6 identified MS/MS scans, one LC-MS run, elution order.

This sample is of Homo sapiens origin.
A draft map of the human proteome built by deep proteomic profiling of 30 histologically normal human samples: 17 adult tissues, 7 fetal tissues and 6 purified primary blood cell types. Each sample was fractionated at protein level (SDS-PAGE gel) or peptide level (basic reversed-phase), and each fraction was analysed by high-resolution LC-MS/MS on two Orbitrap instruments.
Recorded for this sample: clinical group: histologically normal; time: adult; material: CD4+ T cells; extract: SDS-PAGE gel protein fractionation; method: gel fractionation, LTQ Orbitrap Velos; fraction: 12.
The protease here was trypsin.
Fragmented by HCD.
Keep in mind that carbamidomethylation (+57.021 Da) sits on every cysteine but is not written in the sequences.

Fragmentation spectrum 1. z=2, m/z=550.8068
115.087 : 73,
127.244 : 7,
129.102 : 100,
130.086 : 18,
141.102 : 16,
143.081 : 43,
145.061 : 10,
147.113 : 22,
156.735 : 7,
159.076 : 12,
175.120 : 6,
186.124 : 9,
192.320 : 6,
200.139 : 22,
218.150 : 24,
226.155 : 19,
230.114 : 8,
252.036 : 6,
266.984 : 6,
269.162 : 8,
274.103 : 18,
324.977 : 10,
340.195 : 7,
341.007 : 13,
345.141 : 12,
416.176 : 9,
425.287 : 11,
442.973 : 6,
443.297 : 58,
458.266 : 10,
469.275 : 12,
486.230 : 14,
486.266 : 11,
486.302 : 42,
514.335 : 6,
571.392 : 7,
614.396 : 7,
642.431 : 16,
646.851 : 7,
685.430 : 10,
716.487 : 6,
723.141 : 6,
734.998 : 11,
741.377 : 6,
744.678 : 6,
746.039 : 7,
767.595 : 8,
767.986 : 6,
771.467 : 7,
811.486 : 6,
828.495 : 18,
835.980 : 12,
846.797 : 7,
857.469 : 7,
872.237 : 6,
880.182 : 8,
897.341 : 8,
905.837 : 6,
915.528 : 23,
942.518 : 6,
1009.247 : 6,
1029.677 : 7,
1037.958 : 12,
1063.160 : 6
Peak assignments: 147.113 is y1, 218.150 is y2, 443.297 is y4, 571.392 is y5, 642.431 is y6, 771.467 is y7, 828.495 is y8, 915.528 is y9, 458.266 is y9²⁺, 129.102 is y1-H2O, 130.086 is y1-NH3, 200.139 is y2-H2O, 425.287 is y4-H2O, 274.103 is internal SGE, 345.141 is internal ASGE
Peptide candidates:
  (carb)-AASGEAKPKAK, very high

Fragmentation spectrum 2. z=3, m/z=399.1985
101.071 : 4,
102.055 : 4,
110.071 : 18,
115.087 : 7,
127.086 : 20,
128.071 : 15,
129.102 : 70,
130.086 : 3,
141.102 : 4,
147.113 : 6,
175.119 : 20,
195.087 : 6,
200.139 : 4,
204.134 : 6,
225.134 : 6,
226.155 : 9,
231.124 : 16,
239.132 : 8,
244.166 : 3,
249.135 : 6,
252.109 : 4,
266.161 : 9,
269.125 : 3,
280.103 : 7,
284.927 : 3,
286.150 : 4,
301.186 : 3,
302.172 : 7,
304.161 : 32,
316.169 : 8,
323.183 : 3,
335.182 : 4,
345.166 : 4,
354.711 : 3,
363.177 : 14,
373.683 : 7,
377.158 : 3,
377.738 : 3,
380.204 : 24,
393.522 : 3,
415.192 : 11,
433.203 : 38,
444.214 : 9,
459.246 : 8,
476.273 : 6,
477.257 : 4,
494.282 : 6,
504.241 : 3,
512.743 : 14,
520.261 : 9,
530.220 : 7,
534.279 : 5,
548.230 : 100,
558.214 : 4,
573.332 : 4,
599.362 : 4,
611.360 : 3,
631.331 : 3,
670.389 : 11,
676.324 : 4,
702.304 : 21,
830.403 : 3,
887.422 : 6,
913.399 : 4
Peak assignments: 175.119 is y1, 304.161 is y2, 433.203 is y3, 548.230 is y4, 676.324 is y5, 830.403 is y7, 887.422 is y8, 444.214 is y8²⁺, 512.743 is y9²⁺, 520.261 is b5, 286.150 is y2-H2O, 415.192 is y3-H2O, 530.220 is y4-H2O, 631.331 is b6-NH3, 316.169 is b6-NH3²⁺, 373.683 is b7-NH3²⁺, 393.522 is precursor-NH3³⁺, 195.087 is internal HG, 226.155 is internal PK, 252.109 is internal HGG, 102.055 is immonium E, 110.071 is immonium H
Peptide candidates:
  (carb)-KHGGPKDEER, high
  KHGGPK(carb)DEER, very low

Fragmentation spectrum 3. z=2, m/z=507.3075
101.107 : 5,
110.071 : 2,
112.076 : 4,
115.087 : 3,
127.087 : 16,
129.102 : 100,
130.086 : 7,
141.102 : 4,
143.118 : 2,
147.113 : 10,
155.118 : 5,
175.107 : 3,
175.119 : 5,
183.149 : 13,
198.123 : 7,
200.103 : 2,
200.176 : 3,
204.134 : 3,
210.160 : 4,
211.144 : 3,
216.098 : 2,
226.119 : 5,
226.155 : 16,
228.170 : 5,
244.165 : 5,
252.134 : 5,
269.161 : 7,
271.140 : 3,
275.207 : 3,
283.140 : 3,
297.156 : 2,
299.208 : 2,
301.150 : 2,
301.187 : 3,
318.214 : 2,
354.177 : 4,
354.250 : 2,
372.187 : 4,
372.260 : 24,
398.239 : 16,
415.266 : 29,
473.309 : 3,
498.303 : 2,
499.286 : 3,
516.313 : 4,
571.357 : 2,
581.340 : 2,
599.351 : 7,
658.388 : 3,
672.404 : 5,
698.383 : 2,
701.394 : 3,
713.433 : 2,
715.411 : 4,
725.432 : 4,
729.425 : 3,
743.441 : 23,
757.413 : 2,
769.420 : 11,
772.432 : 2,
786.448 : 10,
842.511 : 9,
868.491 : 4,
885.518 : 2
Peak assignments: 147.113 is y1, 318.214 is y2, 415.266 is y3, 516.313 is y4, 658.388 is y6, 715.411 is y7, 786.448 is y8, 885.518 is y9, 228.170 is b2, 299.208 is b3, 498.303 is b6, 599.351 is b7, 129.102 is y1-H2O, 130.086 is y1-NH3, 301.187 is y2-NH3, 398.239 is y3-NH3, 499.286 is y4-NH3, 698.383 is y7-NH3, 769.420 is y8-NH3, 868.491 is y9-NH3, 210.160 is b2-H2O, 211.144 is b2-NH3, 581.340 is b7-H2O, 101.107 is a1, 200.176 is a2, 571.357 is a7, 200.103 is internal AGA, 271.140 is internal AGAA, 301.150 is internal GAAT
Peptide candidates:
  KVAGAATPK(carb)K, very high

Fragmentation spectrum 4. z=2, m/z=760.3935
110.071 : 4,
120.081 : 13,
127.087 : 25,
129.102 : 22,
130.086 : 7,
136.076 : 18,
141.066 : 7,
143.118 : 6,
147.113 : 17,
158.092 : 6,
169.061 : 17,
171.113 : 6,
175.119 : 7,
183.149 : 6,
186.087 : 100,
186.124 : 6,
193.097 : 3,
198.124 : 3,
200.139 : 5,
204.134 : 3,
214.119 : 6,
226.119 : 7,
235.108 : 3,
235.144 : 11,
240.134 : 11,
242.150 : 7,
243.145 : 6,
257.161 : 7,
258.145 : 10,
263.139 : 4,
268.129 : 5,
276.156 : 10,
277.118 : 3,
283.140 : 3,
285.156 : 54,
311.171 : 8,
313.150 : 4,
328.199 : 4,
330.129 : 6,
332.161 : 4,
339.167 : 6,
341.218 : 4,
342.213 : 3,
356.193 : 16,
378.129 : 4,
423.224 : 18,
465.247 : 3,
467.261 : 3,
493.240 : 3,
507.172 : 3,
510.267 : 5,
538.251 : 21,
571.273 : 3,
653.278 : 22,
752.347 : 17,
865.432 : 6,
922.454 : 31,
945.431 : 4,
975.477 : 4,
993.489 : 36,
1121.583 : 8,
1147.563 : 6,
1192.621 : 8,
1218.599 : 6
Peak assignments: 147.113 is y1, 276.156 is y2, 423.224 is y3, 538.251 is y4, 653.278 is y5, 752.347 is y6, 865.432 is y7, 922.454 is y8, 993.489 is y9, 186.087 is b2, 285.156 is b3, 356.193 is b4, 129.102 is y1-H2O, 130.086 is y1-NH3, 258.145 is y2-H2O, 975.477 is y9-H2O, 1147.563 is y10-NH3, 1218.599 is y11-NH3, 169.061 is b2-NH3, 268.129 is b3-NH3, 339.167 is b4-NH3, 510.267 is b5-NH3, 158.092 is a2, 257.161 is a3, 328.199 is a4, 143.118 is internal VA-CO, 171.113 is internal VA, 186.124 is internal NV-CO, 214.119 is internal NV, 242.150 is internal AGL, 243.145 is internal AK(carb), 277.118 is internal FE, 330.129 is internal VDD, 341.218 is internal AGLV, 342.213 is internal VAK(carb), 378.129 is internal DDF, 507.172 is internal DDFE, 120.081 is immonium F
Peptide candidates:
  ANVAK(carb)AGLVDDFEK, very high

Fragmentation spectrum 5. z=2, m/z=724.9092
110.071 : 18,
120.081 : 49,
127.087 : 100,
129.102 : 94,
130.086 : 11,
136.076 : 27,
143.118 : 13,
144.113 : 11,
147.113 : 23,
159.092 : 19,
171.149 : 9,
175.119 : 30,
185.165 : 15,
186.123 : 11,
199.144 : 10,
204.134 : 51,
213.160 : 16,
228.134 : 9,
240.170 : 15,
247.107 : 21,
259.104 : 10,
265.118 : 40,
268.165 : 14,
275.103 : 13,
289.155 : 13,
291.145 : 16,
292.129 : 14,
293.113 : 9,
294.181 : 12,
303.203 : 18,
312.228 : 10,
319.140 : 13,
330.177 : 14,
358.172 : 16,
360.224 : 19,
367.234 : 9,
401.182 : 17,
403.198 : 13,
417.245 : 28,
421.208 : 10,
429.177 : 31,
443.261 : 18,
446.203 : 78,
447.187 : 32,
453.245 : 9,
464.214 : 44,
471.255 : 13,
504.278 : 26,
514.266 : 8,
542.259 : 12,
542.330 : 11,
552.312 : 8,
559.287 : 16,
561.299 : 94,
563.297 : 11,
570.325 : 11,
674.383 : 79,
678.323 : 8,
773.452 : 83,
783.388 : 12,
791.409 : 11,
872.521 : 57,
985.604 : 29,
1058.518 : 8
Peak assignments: 147.113 is y1, 204.134 is y2, 303.203 is y3, 360.224 is y4, 417.245 is y5, 504.278 is y6, 561.299 is y7, 674.383 is y8, 773.452 is y9, 872.521 is y10, 985.604 is y11, 293.113 is b2, 464.214 is b3, 129.102 is y1-H2O, 130.086 is y1-NH3, 186.123 is y2-H2O, 275.103 is b2-H2O, 446.203 is b3-H2O, 447.187 is b3-NH3, 559.287 is b4-H2O, 265.118 is a2, 171.149 is internal VV-CO, 185.165 is internal LV-CO, 199.144 is internal VV, 213.160 is internal LV, 259.104 is internal GSGG, 312.228 is internal LVV, 136.076 is immonium Y
Peptide candidates:
  EYK(carb)LVVLGSGGVGK, high
  (carb)-EYKLVVLGSGGVGK, very low

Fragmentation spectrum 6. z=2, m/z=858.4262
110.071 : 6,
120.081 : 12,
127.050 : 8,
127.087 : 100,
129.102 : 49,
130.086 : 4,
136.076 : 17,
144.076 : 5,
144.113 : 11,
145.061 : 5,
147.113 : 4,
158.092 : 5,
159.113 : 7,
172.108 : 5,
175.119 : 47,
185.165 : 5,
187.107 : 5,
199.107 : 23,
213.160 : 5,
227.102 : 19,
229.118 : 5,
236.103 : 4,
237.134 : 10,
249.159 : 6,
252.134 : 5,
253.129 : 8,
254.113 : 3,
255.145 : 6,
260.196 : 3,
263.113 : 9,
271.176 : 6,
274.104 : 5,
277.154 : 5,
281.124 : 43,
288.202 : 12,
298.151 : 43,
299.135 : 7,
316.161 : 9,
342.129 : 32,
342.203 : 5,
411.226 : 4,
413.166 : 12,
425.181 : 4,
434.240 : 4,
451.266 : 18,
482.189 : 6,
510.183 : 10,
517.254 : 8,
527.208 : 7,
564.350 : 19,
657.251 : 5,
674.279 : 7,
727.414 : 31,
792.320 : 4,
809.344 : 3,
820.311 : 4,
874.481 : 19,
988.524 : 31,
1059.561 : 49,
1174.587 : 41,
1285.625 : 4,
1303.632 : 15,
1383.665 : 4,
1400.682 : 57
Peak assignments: 175.119 is y1, 288.202 is y2, 451.266 is y3, 564.350 is y4, 727.414 is y5, 874.481 is y6, 988.524 is y7, 1059.561 is y8, 1174.587 is y9, 1303.632 is y10, 1400.682 is y11, 316.161 is b3, 158.092 is y1-NH3, 271.176 is y2-NH3, 434.240 is y3-NH3, 1285.625 is y10-H2O, 1383.665 is y11-NH3, 298.151 is b3-H2O, 299.135 is b3-NH3, 199.107 is internal PE-CO, 227.102 is internal PE, 249.159 is internal YL-CO, 277.154 is internal YL, 342.129 is internal PED, 413.166 is internal PEDA, 425.181 is internal NFY, 527.208 is internal PEDAN, 674.279 is internal PEDANF, 120.081 is immonium F, 136.076 is immonium Y
Peptide candidates:
  (carb)-GSKPEDANFYLYLR, very high